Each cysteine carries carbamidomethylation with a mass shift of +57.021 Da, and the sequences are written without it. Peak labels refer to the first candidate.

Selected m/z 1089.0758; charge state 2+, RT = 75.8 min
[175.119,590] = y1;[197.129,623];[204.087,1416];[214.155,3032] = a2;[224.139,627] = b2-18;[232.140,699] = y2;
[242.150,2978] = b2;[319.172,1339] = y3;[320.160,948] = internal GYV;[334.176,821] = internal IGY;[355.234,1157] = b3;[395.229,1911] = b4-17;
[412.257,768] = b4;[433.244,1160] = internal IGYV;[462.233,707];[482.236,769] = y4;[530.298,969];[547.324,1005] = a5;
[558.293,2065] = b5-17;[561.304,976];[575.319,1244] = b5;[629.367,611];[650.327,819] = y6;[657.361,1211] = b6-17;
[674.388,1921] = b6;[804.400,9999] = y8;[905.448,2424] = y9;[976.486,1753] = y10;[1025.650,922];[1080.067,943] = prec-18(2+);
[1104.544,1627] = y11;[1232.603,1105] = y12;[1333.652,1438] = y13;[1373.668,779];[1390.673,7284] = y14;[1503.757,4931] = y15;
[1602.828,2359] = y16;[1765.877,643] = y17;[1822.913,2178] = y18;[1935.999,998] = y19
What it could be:
  QIIGYVIGTQQATPGPAYSGR (0.99)
Modifications: none
Molecular formula: C97H153N27O30
Precursor error: +4.3 ppm
Bonds covered: 17 of 20
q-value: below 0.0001
Source protein: Cell adhesion molecule CEACAM5 (CEACAM5, P06731)
Position in protein: 78-98
Taxon: Homo sapiens

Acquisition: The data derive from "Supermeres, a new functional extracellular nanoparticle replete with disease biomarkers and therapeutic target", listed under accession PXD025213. In terms of species, the sample is from Homo sapiens. The digest was prepared with trypsin. Recorded with HCD fragmentation (instrument: Q Exactive Plus).